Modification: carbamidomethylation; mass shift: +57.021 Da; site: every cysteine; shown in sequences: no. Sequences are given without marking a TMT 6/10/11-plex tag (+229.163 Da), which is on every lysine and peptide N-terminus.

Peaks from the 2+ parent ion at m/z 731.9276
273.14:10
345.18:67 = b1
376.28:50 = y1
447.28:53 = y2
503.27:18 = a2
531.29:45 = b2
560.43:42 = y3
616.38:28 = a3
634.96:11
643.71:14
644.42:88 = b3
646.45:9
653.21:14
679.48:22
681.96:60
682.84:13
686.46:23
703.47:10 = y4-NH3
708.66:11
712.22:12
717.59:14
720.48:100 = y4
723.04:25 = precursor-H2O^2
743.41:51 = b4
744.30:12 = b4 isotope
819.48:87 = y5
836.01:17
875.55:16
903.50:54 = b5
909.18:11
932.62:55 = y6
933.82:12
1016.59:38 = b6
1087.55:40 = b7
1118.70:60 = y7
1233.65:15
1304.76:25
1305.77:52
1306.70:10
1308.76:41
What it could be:
1. DWLVCLAK, very high
Elemental formula: C62[13C]8H113N13[15N]2O16S
Monoisotopic mass: 1461.8420 Da
Bonds covered: 7 of 7
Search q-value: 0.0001
Taxon: Homo sapiens
Stretches of unproven order: none

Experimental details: The sample comes from Homo sapiens. Sample conditions: fraction: 5. The proteins were cleaved with trypsin. Mass spectrometer: Orbitrap Fusion Lumos. Fragmentation method: CID. Fragments were measured at unit resolution, so match them within 0.5 m/z.